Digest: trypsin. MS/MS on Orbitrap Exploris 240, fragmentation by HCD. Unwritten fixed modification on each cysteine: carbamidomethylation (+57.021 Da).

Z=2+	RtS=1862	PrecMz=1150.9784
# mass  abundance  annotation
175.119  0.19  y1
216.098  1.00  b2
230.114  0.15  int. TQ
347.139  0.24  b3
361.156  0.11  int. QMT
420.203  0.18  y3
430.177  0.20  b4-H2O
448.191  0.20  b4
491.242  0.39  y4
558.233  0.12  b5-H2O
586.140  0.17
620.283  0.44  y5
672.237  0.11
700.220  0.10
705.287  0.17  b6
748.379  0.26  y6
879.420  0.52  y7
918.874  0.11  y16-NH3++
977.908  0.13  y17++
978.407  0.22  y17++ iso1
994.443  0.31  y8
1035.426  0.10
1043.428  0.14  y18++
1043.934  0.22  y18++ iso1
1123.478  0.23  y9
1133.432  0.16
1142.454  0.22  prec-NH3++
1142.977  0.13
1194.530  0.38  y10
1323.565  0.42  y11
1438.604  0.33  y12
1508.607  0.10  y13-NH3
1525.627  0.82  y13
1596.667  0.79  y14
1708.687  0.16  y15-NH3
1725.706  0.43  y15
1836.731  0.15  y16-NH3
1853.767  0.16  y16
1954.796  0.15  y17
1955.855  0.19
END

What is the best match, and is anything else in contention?
SQMTQEASDEAEDMKEAMNR
Assignment confidence: 99%
Competing matches: none in contention

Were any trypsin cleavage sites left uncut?
1 found, after K15.

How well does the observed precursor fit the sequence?
The theoretical value, m/z 1150.9750, yields a relative error of +2.9 ppm.

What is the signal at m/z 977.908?
m/z: 977.908 | Ion: y17++ | Description: the last 17 residues (TQEASDEAEDMKEAMNR), charge 2+

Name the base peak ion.
m/z 216.098 = b2; the first 2 residues (SQ), charge 1+.